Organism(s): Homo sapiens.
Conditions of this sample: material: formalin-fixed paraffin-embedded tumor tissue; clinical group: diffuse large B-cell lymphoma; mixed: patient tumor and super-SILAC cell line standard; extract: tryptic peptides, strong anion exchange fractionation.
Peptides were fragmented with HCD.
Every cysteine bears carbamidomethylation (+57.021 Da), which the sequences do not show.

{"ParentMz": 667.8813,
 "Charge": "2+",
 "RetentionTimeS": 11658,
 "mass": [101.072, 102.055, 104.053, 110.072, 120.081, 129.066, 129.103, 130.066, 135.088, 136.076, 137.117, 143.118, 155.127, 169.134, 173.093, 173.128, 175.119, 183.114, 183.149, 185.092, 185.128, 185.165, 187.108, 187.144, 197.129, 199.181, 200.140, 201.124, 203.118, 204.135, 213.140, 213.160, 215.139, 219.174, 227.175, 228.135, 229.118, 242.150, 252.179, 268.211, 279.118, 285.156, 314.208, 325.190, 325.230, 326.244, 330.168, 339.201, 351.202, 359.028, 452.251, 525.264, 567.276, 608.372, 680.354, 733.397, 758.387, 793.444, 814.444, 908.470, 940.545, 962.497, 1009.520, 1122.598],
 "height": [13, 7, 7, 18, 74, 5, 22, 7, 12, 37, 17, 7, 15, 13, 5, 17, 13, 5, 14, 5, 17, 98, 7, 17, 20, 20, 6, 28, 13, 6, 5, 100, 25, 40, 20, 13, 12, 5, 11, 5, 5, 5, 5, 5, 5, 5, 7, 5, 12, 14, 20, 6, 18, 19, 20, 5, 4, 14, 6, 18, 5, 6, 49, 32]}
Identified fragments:
y2: 204.135
y3: 351.202
y4: 452.251
y5: 567.276
y6: 680.354
y7: 793.444
y8: 908.470
y9: 1009.520
y10: 1122.598
b2: 213.160
b3: 326.244
y1-H2O: 129.103
y2-NH3: 187.108
a2: 185.165
internal-IT-CO: 187.144
internal-IT-H2O: 197.129
internal-LI-CO: 199.181
internal-DI-CO: 201.124
internal-IT: 215.139
internal-LI: 227.175
internal-DI: 229.118
internal-ITD: 330.168
Imm-F: 120.081
Putative peptide: VLITDILDTFGK (99%)
Elemental formula: C62H103N13O19 | Calculated mass: 1333.7493 Da | Precursor error: -1.0 ppm | Cleavages seen: 9 of 11 | Protein: VPS35 endosomal protein-sorting factor-like (VPS35L, Q7Z3J2) | Protein positions: 232-243 | Organism: Homo sapiens | Measured neutral mass: 1333.748 Da